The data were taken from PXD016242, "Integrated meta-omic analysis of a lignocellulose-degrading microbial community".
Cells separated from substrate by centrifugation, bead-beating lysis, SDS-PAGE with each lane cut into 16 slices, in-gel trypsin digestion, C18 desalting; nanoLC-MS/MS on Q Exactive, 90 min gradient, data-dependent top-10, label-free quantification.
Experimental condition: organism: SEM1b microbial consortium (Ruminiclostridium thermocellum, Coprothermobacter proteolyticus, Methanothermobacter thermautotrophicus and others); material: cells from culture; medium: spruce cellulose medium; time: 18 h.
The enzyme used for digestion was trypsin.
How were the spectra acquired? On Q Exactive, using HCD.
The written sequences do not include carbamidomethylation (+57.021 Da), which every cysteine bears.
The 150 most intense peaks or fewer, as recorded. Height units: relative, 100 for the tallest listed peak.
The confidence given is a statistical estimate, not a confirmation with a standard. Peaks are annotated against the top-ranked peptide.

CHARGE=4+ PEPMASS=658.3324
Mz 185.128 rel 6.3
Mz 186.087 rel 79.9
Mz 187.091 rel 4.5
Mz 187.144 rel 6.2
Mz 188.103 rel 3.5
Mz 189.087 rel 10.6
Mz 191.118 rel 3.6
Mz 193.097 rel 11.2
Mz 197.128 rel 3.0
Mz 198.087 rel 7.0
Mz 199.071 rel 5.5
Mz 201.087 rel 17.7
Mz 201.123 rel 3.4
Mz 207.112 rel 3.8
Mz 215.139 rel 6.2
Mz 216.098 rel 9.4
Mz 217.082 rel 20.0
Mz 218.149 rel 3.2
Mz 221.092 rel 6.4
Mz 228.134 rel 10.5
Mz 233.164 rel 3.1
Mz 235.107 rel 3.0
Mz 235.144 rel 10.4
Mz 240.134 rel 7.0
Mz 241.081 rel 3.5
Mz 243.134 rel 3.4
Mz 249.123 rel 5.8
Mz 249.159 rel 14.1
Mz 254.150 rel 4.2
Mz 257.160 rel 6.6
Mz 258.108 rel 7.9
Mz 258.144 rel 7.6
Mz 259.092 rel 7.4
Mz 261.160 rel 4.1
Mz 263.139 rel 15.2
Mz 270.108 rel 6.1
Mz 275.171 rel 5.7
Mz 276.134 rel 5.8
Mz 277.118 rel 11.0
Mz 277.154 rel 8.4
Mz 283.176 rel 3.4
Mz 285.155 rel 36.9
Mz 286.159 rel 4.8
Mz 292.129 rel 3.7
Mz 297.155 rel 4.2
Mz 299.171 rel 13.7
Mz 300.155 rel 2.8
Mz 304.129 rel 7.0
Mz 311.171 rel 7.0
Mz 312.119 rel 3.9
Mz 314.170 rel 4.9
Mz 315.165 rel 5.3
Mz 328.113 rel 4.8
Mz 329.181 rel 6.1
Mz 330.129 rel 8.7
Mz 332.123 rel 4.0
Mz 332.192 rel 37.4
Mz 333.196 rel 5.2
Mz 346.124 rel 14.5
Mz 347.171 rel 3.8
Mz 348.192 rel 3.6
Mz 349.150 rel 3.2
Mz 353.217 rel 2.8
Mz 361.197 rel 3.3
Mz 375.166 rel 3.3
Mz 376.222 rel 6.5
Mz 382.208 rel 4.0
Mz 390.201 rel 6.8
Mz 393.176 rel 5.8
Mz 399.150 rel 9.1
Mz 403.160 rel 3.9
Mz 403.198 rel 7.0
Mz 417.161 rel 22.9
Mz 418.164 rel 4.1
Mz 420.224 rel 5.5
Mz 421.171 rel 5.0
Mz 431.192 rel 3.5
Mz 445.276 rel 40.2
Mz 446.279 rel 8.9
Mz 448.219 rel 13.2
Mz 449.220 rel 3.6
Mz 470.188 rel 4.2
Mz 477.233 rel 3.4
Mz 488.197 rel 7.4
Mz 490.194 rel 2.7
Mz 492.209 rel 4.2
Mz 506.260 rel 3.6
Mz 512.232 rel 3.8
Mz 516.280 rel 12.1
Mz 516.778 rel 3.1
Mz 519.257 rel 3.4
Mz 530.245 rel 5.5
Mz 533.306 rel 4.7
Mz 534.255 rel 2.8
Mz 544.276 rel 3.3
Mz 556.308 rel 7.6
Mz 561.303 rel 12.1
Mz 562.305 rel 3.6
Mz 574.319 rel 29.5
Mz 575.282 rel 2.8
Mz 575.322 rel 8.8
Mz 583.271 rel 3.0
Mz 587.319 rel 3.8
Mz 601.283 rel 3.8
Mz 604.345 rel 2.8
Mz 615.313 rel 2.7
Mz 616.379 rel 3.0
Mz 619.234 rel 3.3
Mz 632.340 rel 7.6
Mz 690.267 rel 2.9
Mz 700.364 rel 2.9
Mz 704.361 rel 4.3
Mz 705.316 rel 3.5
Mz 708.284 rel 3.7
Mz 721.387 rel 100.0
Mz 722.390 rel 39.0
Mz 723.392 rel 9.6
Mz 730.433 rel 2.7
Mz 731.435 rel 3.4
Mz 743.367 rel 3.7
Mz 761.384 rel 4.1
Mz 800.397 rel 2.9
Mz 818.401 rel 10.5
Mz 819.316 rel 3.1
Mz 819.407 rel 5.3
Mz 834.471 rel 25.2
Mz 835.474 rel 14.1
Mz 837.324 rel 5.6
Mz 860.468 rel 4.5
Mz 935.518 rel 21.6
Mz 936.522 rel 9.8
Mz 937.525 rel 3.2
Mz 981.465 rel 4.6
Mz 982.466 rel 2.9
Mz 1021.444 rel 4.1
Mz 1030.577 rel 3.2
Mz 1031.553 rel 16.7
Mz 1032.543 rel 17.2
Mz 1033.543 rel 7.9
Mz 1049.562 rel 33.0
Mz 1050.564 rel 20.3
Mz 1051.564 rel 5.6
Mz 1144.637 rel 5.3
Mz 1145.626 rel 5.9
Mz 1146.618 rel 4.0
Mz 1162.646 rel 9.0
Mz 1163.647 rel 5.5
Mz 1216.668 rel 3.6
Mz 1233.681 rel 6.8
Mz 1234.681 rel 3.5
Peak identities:
- 275.171: y2 +QK
- 332.192: y3 +G
- 445.276: y4 +L
- 574.319: y5 +E
- 721.387: y6 +F
- 361.197: y6^2
- 834.471: y7 +L
- 935.518: y8 +T
- 1049.562: y9 +N
- 1162.646: y10 +I
- 1233.681: y11 +A
- 186.087: b2 +GQ
- 285.155: b3 +V
- 448.219: b4 +Y
- 561.303: b5 +I
- 632.340: b6 +A
- 761.384: b7 +E
- 818.401: b8 +G
- 981.465: b9 +Y
- 258.144: y2-17
- 315.165: y3-17
- 556.308: y5-18
- 704.361: y6-17
- 1031.553: y9-18
- 1032.543: y9-17
- 516.280: y9-18^2
- 1144.637: y10-18
- 1145.626: y10-17
- 431.192: b4-17
- 544.276: b5-17
- 615.313: b6-17
- 743.367: b7-18
- 800.397: b8-18
- 257.160: a3
- 420.224: a4
- 533.306: a5
- 604.345: a6
- 185.128: int. IA
- 187.144: int. TL-28
- 188.103: int. NT-28
- 189.087: int. SE-28
- 193.097: int. GY-28
- 197.128: int. TL-18
- 198.087: int. NT-18
- 199.071: int. SE-18
- 201.087: int. AE
- 207.112: int. YA-28
- 215.139: int. TL
- 216.098: int. NT
- 217.082: int. SE
- 221.092: int. GY
- 228.134: int. QV
- 233.164: int. LF-28
- 235.107: int. YA
- 235.144: int. VY-28
- 241.081: int. EE-18
- 243.134: int. EL
- 249.123: int. FE-28
- 249.159: int. YI-28
- 258.108: int. AEG
- 259.092: int. EE
- 261.160: int. LF
- 263.139: int. VY
- 277.118: int. FE
- 277.154: int. YI
- 292.129: int. GYA
- 299.171: int. AIN
- 300.155: int. ELG
- 311.171: int. INT-18
- 312.119: int. EEA-18
- 314.170: int. IAE
- 328.113: int. SEE-18
- 329.181: int. INT
- 330.129: int. EEA
- 346.124: int. SEE
- 348.192: int. YIA
- 376.222: int. VYI
- 390.201: int. LFE
- 417.161: int. ASEE
- 421.171: int. AEGY
- 477.233: int. YIAE
- 187.091: b2 M+1
- 286.159: b3 M+1
- 333.196: y3 M+1
- 418.164: int. ASEE M+1
- 446.279: y4 M+1
- 449.220: b4 M+1
- 516.778: y9-18^2 M+1
- 562.305: b5 M+1
- 575.322: y5 M+1
- 722.390: y6 M+1
- 723.392: y6 M+2
- 819.407: b8 M+1
- 835.474: y7 M+1
- 936.522: y8 M+1
- 937.525: y8 M+2
- 982.466: b9 M+1
- 1033.543: y9-17 M+1
- 1050.564: y9 M+1
- 1051.564: y9 M+2
- 1163.647: y10 M+1
- 1234.681: y11 M+1
Possible sequences:
1. GQVYIAEGYASEEAINTLFELGQK - almost certain, 99%
Modifications: none
Calculated mass: 2629.2912 Da
Mass error: +3.5 ppm
Intensity explained: 85%
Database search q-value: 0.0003
Protein match: 5,10-methenyltetrahydromethanopterin hydrogenase (hmd, Q50758)
Species: Methanothermobacter thermautotrophicus
Residues whose order the peaks leave open: G1-Q2, A10-E13, Q23-K24